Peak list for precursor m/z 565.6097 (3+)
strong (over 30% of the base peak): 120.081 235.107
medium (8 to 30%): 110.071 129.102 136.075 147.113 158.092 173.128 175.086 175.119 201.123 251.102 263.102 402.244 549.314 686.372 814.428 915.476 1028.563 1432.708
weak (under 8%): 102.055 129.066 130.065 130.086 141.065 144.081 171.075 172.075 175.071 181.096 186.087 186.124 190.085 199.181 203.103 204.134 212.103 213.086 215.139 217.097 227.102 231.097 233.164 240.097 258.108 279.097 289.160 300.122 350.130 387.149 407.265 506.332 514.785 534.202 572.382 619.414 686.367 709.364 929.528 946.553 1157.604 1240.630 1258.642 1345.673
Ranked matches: {"DFSSTELTQHFLNR": "99%"}
Mods: none
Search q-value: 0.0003
Explained peaks: imm. E (102.055), imm. H (110.071), imm. F (120.081), y1-NH3 (158.092), internal-SS (175.071), y1 (175.119), internal-TE-CO (203.103), internal-TE-H2O (213.086), internal-LT (215.139), internal-TE (231.097), a2 (235.107), b2 (263.102), y2 (289.160), b3 (350.130), y3 (402.244), y8++ (514.785), y4 (549.314), y5 (686.372), y6 (814.428), y7 (915.476), y8 (1028.563), y9 (1157.604), y10-H2O (1240.630), y10 (1258.642), y11 (1345.673), y12 (1432.708)

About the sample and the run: The proteins had been digested by trypsin. The spectra were recorded on Q Exactive. The software merged each recognised isotope cluster into one peak at charge 1.